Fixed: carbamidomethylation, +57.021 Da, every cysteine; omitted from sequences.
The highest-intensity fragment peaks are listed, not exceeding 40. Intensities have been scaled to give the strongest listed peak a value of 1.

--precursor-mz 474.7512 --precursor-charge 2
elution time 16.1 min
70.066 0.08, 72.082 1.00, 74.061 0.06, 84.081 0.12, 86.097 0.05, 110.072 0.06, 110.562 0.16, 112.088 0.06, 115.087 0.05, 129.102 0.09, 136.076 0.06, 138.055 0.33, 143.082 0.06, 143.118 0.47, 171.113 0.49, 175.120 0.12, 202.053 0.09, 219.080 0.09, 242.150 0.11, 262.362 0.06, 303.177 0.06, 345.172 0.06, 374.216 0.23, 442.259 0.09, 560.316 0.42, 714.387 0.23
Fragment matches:
72.082: Imm-V
112.088: Imm-R-NH3
115.087: internal AA-CO
143.082: internal AA
143.118: a(2)
171.113: b(2)
175.120: y(1)
219.080: internal AM[+15.9949]
242.150: b(3)
303.177: y(2)
345.172: y(6)-H2O²⁺
374.216: y(3)
560.316: y(5)
714.387: y(7)-CH4SO
Match: VAAM[+15.9949]SVAQR
Reliability: 0.99
Modified residues: oxidation on M4
Chemical formula: C38H69N13O13S
Theoretical neutral mass: 947.4859 Da
Share of listed intensity explained: 73%
Bond coverage: 6 of 8
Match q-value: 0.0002
Source protein: ATP-dependent RNA helicase DHX15 (DHX15, O43143)
Species: Homo sapiens
Residues whose order the peaks leave open: V1-A2, S5-V6

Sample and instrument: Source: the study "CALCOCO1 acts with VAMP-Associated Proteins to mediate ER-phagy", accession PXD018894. Sample organism: Homo sapiens. The sample: strain: Flp-In T-REx HEK293; material: cell lysate; genotype: stable expression of EGFP-CALCOCO1; treatment: bait: EGFP-CALCOCO1; extract: GFP immunoprecipitate. The protease used was trypsin. Spectra from Q Exactive, fragmentation method HCD.